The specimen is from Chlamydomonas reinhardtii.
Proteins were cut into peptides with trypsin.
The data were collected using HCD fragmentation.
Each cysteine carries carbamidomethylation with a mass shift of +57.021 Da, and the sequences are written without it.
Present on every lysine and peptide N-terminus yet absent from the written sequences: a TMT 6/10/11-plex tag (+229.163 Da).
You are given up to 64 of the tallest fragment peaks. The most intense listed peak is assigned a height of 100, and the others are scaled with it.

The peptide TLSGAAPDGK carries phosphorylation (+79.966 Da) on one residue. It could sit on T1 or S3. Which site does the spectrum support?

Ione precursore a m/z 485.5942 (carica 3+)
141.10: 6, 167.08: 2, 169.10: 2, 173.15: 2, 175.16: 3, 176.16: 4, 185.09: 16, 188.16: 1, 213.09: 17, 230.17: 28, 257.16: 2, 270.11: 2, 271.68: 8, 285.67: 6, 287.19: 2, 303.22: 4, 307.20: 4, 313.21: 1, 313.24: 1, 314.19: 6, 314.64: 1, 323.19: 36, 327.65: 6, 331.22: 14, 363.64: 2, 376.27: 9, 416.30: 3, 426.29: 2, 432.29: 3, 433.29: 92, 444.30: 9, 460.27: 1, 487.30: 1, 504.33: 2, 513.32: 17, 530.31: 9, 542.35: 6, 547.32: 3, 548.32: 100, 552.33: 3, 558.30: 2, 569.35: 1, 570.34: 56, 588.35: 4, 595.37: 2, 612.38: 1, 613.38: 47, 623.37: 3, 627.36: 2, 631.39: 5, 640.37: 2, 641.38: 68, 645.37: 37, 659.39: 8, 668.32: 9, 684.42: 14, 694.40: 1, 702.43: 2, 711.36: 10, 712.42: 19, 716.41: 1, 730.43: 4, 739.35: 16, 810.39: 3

The residue carrying it is S3: TLS(ph)GAAPDGK. Evidence: b1 at 331.22 and b2 at 444.30. Fits S3. Does not fit T1.

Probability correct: 0.99
Explained peaks:
141.10	int. AP-CO
169.10	int. AP
185.09	int. PD-CO
213.09	int. PD
230.17	tag ion
270.11	int. PDG
303.22	a1
314.19	y4-H2O(2+)
323.19	y4(2+)
331.22	b1
376.27	y1
416.30	a2
426.29	b2-H2O
433.29	y2
444.30	b2
513.32	b3-H3PO4
530.31	y3-H2O
548.32	y3
570.34	b4-H3PO4
627.36	y4-H2O
641.38	b5-H3PO4
645.37	y4
668.32	b4
711.36	a5
712.42	b6-H3PO4
716.41	y5
739.35	b5
810.39	b6